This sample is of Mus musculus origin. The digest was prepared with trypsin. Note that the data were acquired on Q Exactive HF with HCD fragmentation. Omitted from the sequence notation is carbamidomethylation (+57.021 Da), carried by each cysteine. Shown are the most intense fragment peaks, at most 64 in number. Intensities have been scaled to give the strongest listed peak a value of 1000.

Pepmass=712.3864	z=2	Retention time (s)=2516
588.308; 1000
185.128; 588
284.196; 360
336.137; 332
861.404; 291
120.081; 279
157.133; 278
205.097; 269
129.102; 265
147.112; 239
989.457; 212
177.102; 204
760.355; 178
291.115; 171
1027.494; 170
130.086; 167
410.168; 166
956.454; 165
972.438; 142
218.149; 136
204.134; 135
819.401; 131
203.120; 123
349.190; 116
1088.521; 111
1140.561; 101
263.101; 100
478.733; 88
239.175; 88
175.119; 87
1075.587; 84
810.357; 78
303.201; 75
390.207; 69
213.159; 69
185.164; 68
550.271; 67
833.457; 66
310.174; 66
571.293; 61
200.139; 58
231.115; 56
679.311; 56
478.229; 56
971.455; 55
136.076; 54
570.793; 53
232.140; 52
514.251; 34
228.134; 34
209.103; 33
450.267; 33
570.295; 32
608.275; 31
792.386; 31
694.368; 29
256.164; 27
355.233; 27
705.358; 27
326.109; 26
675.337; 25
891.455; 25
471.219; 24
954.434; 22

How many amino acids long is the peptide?
Residues: 13.

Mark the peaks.
147.112 [y1 +K]; 218.149 [y2 +A]; 349.190 [y3 +M]; 478.229 [y4 +E]; 705.358 [y6 +NI]; 819.401 [y7 +N]; 956.454 [y8 +H]; 478.733 [y8++]; 1027.494 [y9 +A]; 514.251 [y9++]; 570.793 [y10++ +I]; 185.128 [b2 +AL]; 284.196 [b3 +V]; 833.457 [b8]; 1075.587 [b10 +IE]; 129.102 [y1-H2O]; 130.086 [y1-NH3]; 200.139 [y2-H2O]; 157.133 [a2]; 471.219 [int. NNIE]; 571.293 [y10++ isotope]

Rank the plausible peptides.
ALVIAHNNIEMAK
Confidence in the match: confident
Probable co-eluting peptide: GFMVQTGDPTGTGR (2+), giving 175.119 [y1]; 205.097 [b2]; 232.140 [y2]; 336.137 [b3]; 390.207 [y4]; 588.308 [y6]; 760.355 [y8]; 861.404 [y9]; 989.457 [y10]